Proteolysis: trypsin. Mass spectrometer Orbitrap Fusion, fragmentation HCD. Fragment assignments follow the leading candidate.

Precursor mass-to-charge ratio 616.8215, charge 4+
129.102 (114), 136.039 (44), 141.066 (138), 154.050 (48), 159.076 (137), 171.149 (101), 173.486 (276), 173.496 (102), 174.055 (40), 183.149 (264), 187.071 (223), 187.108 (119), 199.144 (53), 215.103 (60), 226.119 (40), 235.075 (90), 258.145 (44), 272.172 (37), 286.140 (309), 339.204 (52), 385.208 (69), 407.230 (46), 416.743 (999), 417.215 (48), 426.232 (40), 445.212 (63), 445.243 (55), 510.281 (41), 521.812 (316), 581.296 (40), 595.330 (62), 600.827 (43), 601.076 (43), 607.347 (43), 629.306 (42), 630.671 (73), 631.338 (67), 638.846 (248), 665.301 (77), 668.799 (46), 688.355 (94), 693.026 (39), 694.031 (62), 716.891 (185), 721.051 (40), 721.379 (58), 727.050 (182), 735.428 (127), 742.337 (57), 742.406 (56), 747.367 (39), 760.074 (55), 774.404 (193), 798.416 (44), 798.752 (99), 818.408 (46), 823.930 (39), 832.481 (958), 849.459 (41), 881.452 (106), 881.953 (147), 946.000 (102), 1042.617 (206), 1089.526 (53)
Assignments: 272.17 y2 +PR; 510.28 y4 +TH; 735.43 y6 +PK; 832.48 y7 +P; 416.74 y7^2; 1042.62 y9 +PI; 521.81 y9^2; 595.33 y10^2 +M[+15.9949]; 638.85 y11^2 +S; 426.23 y11^3; 716.89 y13^2 +GV; 774.40 y14^2 +D; 881.45 y16^2 +DV; 630.67 y17^3 +K; 694.03 y18^3 +W[+3.9949]; 727.05 y19^3 +V; 760.07 y20^3 +V; 798.42 y21^3 +D; 187.07 b2 +AD; 286.14 b3 +V; 385.21 b4 +V; 818.41 b7 +W[+3.9949]KD; 1089.53 b10 +VDG; 742.41 y14-64^2; 849.46 y16-64^2; 629.31 b12-18^2; 159.08 a2; 258.15 a3; 600.83 prec-64^4; 171.15 VV-28 internal; 187.11 VS internal; 199.14 VV internal; 215.10 DV internal; 235.08 SM[+15.9949] internal; 445.21 SM[+15.9949]PI internal; 601.08 prec-64^4 isotope; 798.75 y21^3 isotope; 881.95 y16^2 isotope
Top hit: ADVVW[+3.9949]KDVDGVSM[+15.9949]PIPPKTHPR (0.90)
Elemental formula: C109H174N30O33S
Theoretical neutral mass: 2463.2580 Da
Precursor error: -0.5 ppm
Intensity explained: 74%
Cleavages seen: 17 of 21